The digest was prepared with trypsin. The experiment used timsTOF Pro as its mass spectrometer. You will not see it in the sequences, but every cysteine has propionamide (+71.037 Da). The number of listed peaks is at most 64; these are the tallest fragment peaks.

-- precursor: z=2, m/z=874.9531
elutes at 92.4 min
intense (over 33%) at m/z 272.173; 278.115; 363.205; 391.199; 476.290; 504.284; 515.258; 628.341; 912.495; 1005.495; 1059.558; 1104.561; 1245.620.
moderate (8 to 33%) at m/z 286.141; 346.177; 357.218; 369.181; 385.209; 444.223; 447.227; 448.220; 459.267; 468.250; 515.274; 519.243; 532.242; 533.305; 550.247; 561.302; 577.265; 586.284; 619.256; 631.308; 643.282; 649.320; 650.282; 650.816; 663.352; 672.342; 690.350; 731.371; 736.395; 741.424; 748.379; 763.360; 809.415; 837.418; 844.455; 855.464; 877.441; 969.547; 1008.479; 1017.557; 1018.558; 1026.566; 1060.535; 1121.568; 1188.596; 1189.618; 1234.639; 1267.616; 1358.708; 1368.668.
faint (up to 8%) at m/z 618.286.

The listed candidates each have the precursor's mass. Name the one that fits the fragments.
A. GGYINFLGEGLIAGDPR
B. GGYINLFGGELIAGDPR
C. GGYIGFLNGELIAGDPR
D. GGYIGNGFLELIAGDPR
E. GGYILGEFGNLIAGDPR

Pick E, GGYILGEFGNLIAGDPR.

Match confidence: confident, 99%
Marked peaks: 272.173 y2; 278.115 b3; 363.205 a4; 369.181 y3-18; 391.199 b4; 444.223 y4; 447.227 internal-LGEF; 476.290 a5; 504.284 b5; 515.258 y5; 533.305 a6; 561.302 b6; 586.284 y11-17^2; 628.341 y6; 672.342 b7-18; 690.350 b7; 736.395 y14^2; 741.424 y7; 809.415 y15-17^2; 837.418 b8; 855.464 y8; 912.495 y9; 1008.479 b10; 1059.558 y10; 1121.568 b11; 1188.596 y11; 1234.639 b12; 1245.620 y12; 1358.708 y13